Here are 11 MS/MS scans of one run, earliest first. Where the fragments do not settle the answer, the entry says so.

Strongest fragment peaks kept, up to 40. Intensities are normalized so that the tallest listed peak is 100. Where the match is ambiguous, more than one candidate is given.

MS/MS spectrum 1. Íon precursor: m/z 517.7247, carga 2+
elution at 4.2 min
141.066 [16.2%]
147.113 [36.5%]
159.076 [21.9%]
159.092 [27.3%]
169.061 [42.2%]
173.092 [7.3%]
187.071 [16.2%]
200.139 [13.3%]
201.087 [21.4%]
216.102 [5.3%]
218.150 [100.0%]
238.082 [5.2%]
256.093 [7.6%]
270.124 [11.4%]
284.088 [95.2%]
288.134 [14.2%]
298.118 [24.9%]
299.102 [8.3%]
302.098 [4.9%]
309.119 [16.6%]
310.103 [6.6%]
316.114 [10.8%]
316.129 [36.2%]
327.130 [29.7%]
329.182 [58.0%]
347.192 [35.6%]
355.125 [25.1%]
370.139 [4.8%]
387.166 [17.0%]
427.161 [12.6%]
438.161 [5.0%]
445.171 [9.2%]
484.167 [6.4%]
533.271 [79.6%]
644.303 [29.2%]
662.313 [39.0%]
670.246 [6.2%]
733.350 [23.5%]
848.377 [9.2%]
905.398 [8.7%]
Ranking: no peptide assigned

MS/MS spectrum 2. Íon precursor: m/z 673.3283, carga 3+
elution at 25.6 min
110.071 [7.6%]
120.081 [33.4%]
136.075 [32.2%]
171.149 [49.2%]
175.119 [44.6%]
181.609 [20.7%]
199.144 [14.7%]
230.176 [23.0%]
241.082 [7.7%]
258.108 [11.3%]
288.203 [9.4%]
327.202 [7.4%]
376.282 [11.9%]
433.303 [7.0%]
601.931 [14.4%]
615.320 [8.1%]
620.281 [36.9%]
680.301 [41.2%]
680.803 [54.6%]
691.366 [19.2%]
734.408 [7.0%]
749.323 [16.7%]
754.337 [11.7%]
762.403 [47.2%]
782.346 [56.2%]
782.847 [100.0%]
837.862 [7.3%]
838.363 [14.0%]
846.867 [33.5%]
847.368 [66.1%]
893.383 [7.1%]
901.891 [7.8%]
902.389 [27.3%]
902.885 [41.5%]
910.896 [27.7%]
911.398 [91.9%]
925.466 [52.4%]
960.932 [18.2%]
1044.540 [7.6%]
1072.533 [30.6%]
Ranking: no confident match

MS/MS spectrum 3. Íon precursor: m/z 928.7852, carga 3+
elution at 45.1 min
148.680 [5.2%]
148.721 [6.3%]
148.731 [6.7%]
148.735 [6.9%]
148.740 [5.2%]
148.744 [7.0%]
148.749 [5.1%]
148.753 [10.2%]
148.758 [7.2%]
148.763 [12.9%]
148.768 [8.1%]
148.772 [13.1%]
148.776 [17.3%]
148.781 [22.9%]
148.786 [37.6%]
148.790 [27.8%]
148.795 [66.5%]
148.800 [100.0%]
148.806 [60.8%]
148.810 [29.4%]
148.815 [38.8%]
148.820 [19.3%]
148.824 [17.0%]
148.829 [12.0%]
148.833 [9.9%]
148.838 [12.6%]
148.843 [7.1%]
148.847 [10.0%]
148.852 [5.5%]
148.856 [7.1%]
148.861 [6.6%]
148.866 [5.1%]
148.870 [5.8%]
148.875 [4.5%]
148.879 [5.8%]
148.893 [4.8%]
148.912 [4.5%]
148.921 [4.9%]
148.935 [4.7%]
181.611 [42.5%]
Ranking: no confident match

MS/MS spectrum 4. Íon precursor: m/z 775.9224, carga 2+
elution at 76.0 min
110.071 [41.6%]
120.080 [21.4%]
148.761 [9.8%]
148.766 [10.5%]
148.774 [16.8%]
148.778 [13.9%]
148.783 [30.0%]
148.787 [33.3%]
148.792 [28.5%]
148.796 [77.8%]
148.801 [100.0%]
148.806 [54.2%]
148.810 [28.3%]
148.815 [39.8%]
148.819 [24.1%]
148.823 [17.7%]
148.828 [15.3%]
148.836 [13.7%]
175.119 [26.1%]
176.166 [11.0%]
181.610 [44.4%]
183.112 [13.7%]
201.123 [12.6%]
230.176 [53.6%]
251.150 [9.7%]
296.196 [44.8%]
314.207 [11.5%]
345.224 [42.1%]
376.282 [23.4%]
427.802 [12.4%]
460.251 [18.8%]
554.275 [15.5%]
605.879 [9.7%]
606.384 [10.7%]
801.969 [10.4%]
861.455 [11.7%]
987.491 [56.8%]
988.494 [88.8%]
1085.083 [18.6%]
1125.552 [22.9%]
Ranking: unknown

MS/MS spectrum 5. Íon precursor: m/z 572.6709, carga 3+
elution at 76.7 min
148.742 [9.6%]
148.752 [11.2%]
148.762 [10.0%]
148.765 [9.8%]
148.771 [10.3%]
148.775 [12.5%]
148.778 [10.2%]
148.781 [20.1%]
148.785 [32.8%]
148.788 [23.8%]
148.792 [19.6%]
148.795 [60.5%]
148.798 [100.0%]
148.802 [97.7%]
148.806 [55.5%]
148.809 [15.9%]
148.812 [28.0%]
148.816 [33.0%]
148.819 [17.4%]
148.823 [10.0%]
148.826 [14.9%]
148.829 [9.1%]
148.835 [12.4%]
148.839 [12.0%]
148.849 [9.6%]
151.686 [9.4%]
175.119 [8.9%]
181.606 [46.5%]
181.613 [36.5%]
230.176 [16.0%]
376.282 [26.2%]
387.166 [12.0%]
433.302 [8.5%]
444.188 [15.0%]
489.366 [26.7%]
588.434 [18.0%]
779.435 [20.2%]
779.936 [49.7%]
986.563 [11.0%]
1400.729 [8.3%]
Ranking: not identified

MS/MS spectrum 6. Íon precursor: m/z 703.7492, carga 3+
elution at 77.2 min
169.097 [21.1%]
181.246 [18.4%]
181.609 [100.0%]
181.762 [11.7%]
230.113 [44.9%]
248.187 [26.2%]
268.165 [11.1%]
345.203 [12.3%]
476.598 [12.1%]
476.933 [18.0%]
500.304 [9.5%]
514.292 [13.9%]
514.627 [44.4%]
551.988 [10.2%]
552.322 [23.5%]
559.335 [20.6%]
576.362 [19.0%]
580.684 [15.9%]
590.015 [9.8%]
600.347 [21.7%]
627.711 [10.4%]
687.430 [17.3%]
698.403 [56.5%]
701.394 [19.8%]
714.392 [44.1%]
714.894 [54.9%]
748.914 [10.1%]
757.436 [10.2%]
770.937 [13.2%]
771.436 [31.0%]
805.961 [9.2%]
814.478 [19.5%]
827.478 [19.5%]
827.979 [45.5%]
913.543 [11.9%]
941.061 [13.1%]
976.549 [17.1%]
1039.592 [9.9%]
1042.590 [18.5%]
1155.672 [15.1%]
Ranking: none found

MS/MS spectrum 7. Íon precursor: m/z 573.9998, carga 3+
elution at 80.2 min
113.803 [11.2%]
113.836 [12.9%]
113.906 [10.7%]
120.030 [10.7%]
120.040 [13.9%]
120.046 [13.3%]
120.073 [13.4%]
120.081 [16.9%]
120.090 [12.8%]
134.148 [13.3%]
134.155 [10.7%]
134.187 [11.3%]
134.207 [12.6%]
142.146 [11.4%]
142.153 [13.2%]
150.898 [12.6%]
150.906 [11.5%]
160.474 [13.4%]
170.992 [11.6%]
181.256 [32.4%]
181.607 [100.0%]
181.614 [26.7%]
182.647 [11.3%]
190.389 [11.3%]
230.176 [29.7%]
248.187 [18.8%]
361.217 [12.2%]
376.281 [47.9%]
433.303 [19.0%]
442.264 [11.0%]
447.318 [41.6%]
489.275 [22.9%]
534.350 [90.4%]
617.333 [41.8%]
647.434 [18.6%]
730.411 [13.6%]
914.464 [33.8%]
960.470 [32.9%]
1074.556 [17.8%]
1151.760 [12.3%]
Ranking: not identified

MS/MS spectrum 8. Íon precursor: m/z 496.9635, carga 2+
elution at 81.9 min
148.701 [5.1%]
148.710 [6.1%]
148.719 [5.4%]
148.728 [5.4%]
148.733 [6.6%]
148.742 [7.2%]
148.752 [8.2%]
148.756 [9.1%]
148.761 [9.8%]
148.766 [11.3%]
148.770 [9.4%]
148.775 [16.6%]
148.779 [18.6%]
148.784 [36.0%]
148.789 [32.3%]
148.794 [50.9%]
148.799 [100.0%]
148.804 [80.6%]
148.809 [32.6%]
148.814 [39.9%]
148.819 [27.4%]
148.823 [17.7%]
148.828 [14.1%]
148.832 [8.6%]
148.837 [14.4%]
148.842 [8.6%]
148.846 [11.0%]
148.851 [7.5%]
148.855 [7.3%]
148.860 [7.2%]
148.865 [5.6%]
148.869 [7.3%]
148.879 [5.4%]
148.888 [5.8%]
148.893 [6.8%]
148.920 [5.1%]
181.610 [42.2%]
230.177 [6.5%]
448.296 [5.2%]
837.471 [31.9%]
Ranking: none found

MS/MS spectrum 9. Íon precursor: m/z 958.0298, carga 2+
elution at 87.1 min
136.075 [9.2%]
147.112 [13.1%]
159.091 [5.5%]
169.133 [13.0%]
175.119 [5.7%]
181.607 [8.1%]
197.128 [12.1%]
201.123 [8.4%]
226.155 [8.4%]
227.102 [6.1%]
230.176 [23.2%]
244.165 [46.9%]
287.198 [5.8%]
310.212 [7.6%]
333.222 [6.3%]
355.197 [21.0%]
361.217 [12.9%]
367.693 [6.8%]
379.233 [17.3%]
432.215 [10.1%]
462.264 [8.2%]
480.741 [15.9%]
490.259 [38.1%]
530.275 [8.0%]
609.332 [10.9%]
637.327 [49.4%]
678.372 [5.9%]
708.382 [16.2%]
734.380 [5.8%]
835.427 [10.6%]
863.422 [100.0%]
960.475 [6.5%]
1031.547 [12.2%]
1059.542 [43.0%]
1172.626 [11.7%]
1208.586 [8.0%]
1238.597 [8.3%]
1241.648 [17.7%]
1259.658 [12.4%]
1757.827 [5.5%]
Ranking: no reliable match

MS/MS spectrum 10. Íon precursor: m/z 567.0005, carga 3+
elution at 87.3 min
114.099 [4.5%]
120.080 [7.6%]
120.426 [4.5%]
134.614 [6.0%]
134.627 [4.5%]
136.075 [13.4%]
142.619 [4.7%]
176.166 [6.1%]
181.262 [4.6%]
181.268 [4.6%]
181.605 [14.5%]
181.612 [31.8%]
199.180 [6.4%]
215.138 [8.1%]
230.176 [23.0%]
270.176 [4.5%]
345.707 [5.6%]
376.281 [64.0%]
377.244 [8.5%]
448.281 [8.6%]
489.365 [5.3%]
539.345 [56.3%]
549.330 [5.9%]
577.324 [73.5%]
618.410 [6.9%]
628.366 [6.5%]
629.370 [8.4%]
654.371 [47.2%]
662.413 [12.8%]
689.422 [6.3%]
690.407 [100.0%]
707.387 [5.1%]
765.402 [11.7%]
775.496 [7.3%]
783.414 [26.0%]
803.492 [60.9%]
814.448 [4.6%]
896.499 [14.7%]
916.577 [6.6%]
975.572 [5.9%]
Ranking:
* [+229.1629]-YPSLELVEYK[+229.1629], 15%
* [+229.1629]-YPSLLEVEYK[+229.1629], 10%
* anything else, 75%
The order of two neighbouring residues is in doubt.
Fragment matches for the leading candidate:
114.099 [4.5%] unknown
120.080 [7.6%] unknown
120.426 [4.5%] unknown
134.614 [6.0%] unknown
134.627 [4.5%] unknown
136.075 [13.4%] imm(Y)
142.619 [4.7%] unknown
176.166 [6.1%] unknown
181.262 [4.6%] unknown
181.268 [4.6%] unknown
181.605 [14.5%] unknown
181.612 [31.8%] unknown
199.180 [6.4%] unknown
215.138 [8.1%] unknown
230.176 [23.0%] unknown
270.176 [4.5%] y(2)^2
345.707 [5.6%] unknown
376.281 [64.0%] y(1)
377.244 [8.5%] unknown
448.281 [8.6%] unknown
489.365 [5.3%] unknown
539.345 [56.3%] y(2)
549.330 [5.9%] a(3)
577.324 [73.5%] b(3)
618.410 [6.9%] unknown
628.366 [6.5%] unknown
629.370 [8.4%] unknown
654.371 [47.2%] unknown
662.413 [12.8%] a(4)
689.422 [6.3%] unknown
690.407 [100.0%] b(4)
707.387 [5.1%] unknown
765.402 [11.7%] unknown
775.496 [7.3%] unknown
783.414 [26.0%] unknown
803.492 [60.9%] unknown
814.448 [4.6%] unknown
896.499 [14.7%] unknown
916.577 [6.6%] unknown
975.572 [5.9%] unknown

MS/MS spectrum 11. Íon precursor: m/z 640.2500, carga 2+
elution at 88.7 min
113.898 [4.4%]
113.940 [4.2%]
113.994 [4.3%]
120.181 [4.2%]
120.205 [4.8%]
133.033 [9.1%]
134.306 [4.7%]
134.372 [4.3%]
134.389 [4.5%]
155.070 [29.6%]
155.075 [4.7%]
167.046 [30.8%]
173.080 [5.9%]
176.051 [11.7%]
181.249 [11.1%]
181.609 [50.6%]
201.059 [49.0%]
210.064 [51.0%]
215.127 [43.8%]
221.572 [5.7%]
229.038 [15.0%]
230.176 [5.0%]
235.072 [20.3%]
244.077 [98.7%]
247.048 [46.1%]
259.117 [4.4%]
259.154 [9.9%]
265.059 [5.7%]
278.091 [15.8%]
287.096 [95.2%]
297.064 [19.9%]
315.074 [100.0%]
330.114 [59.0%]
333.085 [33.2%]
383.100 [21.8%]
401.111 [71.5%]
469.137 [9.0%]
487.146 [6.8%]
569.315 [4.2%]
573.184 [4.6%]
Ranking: not identified

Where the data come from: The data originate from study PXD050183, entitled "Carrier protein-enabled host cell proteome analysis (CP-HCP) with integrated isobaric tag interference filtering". Sampled organism(s): Escherichia coli. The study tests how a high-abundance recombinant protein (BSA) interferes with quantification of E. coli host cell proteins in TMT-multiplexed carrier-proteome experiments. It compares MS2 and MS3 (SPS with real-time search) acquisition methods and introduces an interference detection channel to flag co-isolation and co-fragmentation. Digestion enzyme: trypsin. Instrument = Orbitrap Fusion; fragmentation = HCD.